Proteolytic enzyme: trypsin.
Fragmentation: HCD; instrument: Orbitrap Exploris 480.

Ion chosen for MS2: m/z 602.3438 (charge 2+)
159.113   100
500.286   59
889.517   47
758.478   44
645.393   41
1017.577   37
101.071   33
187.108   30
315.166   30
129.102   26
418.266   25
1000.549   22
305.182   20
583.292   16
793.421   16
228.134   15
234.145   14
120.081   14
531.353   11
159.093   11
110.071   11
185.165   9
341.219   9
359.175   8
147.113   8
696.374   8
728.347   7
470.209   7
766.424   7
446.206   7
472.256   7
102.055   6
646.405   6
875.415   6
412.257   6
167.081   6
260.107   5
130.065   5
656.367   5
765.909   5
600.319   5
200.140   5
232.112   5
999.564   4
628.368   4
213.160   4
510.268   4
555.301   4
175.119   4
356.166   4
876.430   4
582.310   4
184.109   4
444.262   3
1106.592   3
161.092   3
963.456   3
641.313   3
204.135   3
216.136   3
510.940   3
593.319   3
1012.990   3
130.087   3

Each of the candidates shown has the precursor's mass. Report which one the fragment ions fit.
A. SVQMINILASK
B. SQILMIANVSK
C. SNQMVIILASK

(A)
b and y ion matches: 12 for A, 2 for B and 5 for C.

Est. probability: 0.99
Matched peaks:
  159.11 a2
  500.29 y9-H2O++
  889.52 y8
  758.48 y7
  645.39 y6
  1017.58 y9
  101.07 immonium Q
  187.11 b2
  315.17 b3
  129.10 y1-H2O
  418.27 y4
  1000.55 y9-NH3
  305.18 y3
  228.13 int. VQ
  234.15 y2
  531.35 y5
  341.22 int. INI
  359.18 int. VQM
  147.11 y1
  446.21 b4
  472.26 int. VQMI
  412.26 int. NILA
  260.11 int. QM
  200.14 int. VQ-CO
  232.11 int. QM-CO
  999.56 y9-H2O
  628.37 y6-NH3
  216.14 y2-H2O
  130.09 y1-NH3